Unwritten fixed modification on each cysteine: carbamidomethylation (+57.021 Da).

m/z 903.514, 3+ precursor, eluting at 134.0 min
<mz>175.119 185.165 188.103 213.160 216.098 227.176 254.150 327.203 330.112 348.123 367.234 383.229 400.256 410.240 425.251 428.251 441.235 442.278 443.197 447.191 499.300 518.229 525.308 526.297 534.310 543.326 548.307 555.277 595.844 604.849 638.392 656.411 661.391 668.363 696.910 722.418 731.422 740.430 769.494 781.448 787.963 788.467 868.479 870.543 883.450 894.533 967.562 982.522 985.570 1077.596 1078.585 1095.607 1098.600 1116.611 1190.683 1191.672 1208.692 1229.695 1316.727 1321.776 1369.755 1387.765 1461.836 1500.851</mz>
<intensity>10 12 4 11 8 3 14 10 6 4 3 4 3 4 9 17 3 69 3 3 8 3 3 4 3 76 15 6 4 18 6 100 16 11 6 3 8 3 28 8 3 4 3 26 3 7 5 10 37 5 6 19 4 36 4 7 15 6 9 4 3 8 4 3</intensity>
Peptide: LVNTPLTENILIASLMDTLITPAVR
ID confidence: 0.99
Molecular formula: C121H210N30O37S; Calculated monoisotopic mass: 2707.5194 Da; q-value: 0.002; Protein: Condensin complex subunit 3 (YCG1, Q06680); Residues: 588-612; Observed mass: 2707.520 Da; Termini: one end was not made by the enzyme
Labelled peaks:
y1	175.119
y4	442.278
y5	543.326
y6	656.411
y7	769.494
y8	870.543
y9	985.570
y10	1116.611
y11	1229.695
y12	1316.727
y13	1387.765
y14	1500.851
y22^2	1191.672
b2	213.160
b3	327.203
b4	428.251
b5	525.308
b6	638.392
b8	868.479
b9	982.522
b10	1095.607
b11	1208.692
b12	1321.776
y4-NH3	425.251
y5-NH3	526.297
y9-H2O	967.562
y10-H2O	1098.600
y13-H2O	1369.755
b4-H2O	410.240
b10-H2O	1077.596
b10-NH3	1078.585
b11-H2O	1190.683
b14-H2O	1461.836
a2	185.165
a4	400.256
NT-CO internal	188.103
NT internal	216.098
IL internal	227.176
MDT-H2O internal	330.112
MDT internal	348.123
ITPA internal	383.229
PLTE internal	441.235
SLMD internal	447.191
PLTEN internal	555.277
PLTENI internal	668.363

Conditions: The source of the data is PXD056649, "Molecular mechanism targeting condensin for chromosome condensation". The sample under study is from Saccharomyces cerevisiae. The protein sample was treated with trypsin for digestion. Spectra from Orbitrap Fusion Lumos.